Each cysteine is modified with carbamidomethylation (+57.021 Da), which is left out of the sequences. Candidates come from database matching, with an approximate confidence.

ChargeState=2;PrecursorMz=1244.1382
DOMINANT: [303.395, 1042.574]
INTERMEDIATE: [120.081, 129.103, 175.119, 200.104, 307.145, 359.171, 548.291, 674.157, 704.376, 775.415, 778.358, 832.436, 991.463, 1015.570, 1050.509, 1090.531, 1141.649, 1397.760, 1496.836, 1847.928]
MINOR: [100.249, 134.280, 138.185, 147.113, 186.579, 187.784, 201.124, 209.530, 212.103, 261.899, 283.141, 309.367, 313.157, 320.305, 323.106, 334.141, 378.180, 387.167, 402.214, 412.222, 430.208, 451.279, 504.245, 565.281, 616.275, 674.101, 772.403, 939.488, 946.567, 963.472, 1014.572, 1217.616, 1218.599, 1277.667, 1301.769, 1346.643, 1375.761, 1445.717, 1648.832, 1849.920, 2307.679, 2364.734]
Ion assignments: 147.113 [y1], 307.145 [y2], 378.180 [y3], 548.291 [y5], 704.376 [y7], 775.415 [y8], 832.436 [y9], 1042.574 [y11], 1141.649 [y12], 1397.760 [y15], 1496.836 [y16], 283.141 [b3], 430.208 [b4], 991.463 [b10], 1090.531 [b11], 1218.599 [b13], 1346.643 [b14], 1445.717 [b15], 129.103 [y1-H2O], 939.488 [y21-NH3 2+], 402.214 [a4], 963.472 [a10], 200.104 [internal AQ], 212.103 [internal PN], 359.171 [internal PNF], 120.081 [imm. F]
Suggested sequence: APNFYGGNGIVGAQVPLGAGVGLACK
Est. probability: 0.90
Also possible: nothing close
Mods: only the fixed ones
Elemental formula: C111H175N31O32S
Precursor error: -4.9 ppm
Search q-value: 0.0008
Neutral mass: 2486.262 Da
Specificity: one end was not made by the enzyme
Order not shown by the fragments: A1-N3, Y5-I10, G12-A13, P16-L17, G20-V21, G22-L23

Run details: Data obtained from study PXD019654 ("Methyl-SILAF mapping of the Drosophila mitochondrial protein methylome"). Sampled organism(s): Drosophila melanogaster. Protease used: trypsin. Fragmentation: HCD.